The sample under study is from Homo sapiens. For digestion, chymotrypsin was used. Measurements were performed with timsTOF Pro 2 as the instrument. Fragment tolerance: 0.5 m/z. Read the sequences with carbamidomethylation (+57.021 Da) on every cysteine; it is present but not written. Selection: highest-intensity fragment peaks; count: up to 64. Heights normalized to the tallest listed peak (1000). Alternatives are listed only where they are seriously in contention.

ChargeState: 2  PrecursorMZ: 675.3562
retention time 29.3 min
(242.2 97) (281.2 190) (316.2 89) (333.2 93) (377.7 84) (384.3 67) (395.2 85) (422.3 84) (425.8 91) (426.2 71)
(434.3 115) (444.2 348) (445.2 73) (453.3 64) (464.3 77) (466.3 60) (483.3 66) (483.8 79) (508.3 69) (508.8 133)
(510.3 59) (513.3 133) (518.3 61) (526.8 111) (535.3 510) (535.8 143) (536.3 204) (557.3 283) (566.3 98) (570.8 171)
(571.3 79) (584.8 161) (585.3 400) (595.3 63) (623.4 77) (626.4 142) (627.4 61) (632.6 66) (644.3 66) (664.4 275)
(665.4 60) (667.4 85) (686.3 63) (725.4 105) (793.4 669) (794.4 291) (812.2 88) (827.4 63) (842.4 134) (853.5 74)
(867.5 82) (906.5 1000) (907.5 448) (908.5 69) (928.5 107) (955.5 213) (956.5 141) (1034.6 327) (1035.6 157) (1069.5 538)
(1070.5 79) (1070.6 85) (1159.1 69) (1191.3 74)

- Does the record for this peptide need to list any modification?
  The answer is no.

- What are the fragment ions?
  y2 +VY (281.2), y3 +N (395.2), y4 +I (508.3), y5 +R (664.4), y6 +E (793.4), y7 +L (906.5), y8 +Q (1034.6), b3 +SDL (316.2), b4 +Q (444.2), b5 +L (557.3), b6 +E (686.3), b7 +R (842.4), b8 +I (955.5), b9 +N (1069.5), b9++ (535.3), b10++ +V (584.8), y8-H2O++ (508.8), b4-H2O (426.2), b4 isotope (445.2), y5 isotope (665.4), y6 isotope (794.4), y7 isotope (907.5), b8 isotope (956.5), y8 isotope (1035.6), b9 isotope (1070.5)

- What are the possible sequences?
  #1 SDLQLERINVY | near certain, 99%